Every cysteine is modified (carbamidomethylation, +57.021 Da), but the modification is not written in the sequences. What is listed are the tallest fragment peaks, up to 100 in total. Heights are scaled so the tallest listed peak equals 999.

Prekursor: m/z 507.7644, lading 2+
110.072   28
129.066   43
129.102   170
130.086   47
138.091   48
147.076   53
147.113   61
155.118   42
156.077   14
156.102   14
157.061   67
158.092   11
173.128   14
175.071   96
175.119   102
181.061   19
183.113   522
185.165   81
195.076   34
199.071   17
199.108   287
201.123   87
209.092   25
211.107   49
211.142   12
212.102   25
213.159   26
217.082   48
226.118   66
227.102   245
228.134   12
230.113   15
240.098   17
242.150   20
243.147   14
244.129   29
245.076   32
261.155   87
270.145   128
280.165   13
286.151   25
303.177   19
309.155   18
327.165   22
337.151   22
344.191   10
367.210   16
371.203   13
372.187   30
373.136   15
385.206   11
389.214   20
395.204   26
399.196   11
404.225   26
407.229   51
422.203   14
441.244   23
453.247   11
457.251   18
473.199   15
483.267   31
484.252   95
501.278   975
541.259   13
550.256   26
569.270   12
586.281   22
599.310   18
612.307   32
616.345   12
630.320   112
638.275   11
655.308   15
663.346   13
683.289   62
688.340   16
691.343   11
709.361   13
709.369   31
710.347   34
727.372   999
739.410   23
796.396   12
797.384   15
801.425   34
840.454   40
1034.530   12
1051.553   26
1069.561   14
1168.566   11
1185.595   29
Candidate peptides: {"SSLPEPTQR": "99%"}
Elemental formula: C42H71N13O16 | Calculated mass: 1013.5142 Da | Precursor mass error: +0.1 ppm | Matched intensity: 70% | Backbone bonds with an ion: 7 of 8 | Protein match: DNA replication licensing factor MCM3 (LOC118269633, A0A2H1WWS3) | Location: 717-725 | Taxon: Spodoptera frugiperda
What each peak is:
- a2, 147.076
- b2-H2O, 157.061
- y1-NH3, 158.092
- internal SL-CO, 173.128
- b2, 175.071
- y1, 175.119
- internal SL-H2O, 183.113
- internal PT, 199.108
- internal SL, 201.123
- internal PE-H2O, 209.092
- internal LP, 211.142
- internal TQ-H2O, 212.102
- internal PE, 227.102
- internal TQ, 230.113
- b3-H2O, 270.145
- y2-NH3, 286.151
- y2, 303.177
- internal PTQ-H2O, 309.155
- internal PTQ, 327.165
- b4, 385.206
- y3, 404.225
- y4-H2O, 483.267
- y4-NH3, 484.252
- y4, 501.278
- y5-H2O, 612.307
- y5, 630.320
- y6-H2O, 709.361
- y6-NH3, 710.347
- y6, 727.372
- y7, 840.454

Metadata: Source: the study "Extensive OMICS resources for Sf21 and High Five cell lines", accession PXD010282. Organisms in this study: Spodoptera frugiperda and Trichoplusia ni. The digest was prepared with trypsin. These are deconvoluted peaks, so an ion of higher charge, the precursor included, can appear at its 1+ m/z.